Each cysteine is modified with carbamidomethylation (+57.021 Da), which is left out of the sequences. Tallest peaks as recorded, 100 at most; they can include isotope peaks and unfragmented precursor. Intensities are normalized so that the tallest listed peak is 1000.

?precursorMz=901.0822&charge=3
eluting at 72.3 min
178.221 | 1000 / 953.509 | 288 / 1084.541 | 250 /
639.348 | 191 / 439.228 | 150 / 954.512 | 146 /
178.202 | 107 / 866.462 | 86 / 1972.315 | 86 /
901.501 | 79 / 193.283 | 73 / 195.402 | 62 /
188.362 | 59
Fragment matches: 439.228 y3 +TYR, 639.348 y5 +TV, 866.462 y7 +NI, 953.509 y8 +S, 1084.541 b9, 954.512 y8+i
Ranking:
#1 GK[+114.0429]LIEAEDNMNCQMSNITVTYR (prob. 60%)
#2 none of these (prob. 40%)

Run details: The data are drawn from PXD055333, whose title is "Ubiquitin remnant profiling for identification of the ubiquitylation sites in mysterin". The origin of the sample is Homo sapiens. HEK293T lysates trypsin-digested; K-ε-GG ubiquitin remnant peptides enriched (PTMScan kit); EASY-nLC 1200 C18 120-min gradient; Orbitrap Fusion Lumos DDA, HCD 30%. The digest was prepared with trypsin. Instrument: Orbitrap Fusion Lumos; fragmentation: HCD.